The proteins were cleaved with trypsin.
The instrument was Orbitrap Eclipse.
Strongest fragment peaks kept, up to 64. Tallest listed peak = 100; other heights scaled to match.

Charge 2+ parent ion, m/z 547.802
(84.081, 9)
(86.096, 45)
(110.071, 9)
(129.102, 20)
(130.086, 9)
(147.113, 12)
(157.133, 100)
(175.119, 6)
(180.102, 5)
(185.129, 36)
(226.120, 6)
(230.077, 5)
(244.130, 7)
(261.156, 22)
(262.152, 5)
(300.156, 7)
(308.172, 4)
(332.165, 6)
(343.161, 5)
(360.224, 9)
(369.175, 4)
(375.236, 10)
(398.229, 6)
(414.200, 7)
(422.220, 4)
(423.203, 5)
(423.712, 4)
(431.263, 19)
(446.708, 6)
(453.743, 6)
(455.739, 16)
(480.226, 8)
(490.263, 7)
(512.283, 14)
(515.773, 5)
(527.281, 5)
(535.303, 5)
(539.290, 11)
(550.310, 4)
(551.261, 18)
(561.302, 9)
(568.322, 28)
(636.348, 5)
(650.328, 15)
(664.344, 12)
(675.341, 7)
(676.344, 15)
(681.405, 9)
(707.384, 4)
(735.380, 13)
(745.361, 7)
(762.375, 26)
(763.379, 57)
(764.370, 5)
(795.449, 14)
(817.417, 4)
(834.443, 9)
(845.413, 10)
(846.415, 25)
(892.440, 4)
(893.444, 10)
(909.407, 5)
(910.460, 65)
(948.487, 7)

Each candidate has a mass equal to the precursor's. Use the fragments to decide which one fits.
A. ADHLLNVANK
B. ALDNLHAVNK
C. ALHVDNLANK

ALDNLHAVNK, option B. b and y ion matches: 7 for A, 18 for B and 9 for C.

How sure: firm
Explained peaks: 157.133 -> a_2, 86.096 -> imm. L/I, 185.129 -> b_2, 568.322 -> y_5, 261.156 -> y_2, 129.102 -> y_1-H2O, 431.263 -> y_4, 455.739 -> y_8++, 512.283 -> y_9++, 795.449 -> y_7, 735.380 -> b_7, 664.344 -> b_6, 147.113 -> y_1, 539.290 -> p-NH3++, 893.444 -> y_8-NH3, 681.405 -> y_6, 360.224 -> y_3, 110.071 -> imm. H, 130.086 -> y_1-NH3, 84.081 -> imm. K-NH3, 834.443 -> b_8, 414.200 -> b_4, 300.156 -> b_3, 948.487 -> b_9, 244.130 -> y_2-NH3, 398.229 -> y_7++, 527.281 -> b_5, 230.077 -> internal DN, 343.161 -> internal LDN, 636.348 -> a_6, 707.384 -> a_7, 308.172 -> internal HAV, 817.417 -> b_8-NH3
Further peaks fit a co-eluting peptide: ALM[+15.9949]SNADLSR, 2+, precursor 547.27. Ions: 175.119 -> y_1, 262.152 -> y_2, 332.165 -> b_3, 375.236 -> y_3, 490.263 -> y_4, 561.302 -> y_5, 675.341 -> y_6, 762.375 -> y_7, 909.407 -> y_8